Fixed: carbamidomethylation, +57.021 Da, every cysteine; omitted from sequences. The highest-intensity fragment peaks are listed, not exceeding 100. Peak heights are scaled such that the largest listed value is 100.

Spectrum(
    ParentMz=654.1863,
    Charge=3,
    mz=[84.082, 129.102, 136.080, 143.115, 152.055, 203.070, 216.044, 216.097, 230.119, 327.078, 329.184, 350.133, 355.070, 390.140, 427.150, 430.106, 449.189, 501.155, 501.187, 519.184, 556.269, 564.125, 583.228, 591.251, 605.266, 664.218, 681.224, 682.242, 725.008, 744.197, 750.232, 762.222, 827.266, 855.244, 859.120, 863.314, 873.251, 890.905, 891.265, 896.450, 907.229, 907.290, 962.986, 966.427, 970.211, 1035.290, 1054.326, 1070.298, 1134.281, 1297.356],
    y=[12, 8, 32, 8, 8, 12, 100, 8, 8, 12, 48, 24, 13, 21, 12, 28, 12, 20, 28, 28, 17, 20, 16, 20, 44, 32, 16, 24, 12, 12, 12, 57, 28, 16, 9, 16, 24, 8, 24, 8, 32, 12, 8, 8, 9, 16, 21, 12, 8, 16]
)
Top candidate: Y(+79.97)GEYAY(+79.97)YEY(+79.97)EY(+79.97)K
ID confidence: 0.65
Close rivals: Y(+79.97)GEYAYY(+79.97)EY(+79.97)EY(+79.97)K 0.15; YGEY(+79.97)AY(+79.97)YEY(+79.97)EY(+79.97)K 0.15
What each peak is (first sequence):
- y2+, 390.140
- y3+, 519.184
- y4+, 762.222
- y5+, 891.265
- y6+, 1054.326
- y7+, 1297.356
- b3+, 430.106
- b6+, 907.229
- b7+, 1070.298
- y1-H2O+, 129.102
- y4-H2O+, 744.197
- y5-H2O+, 873.251
- a1+, 216.044
- immonium K-NH3, 84.082

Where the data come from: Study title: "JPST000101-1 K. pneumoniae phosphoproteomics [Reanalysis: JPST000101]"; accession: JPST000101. The sample was sourced from Klebsiella pneumoniae. Sample conditions: extract: phosphopeptide enrichment. Digestion enzyme: trypsin. Mass spectrometer used: TripleTOF 5600.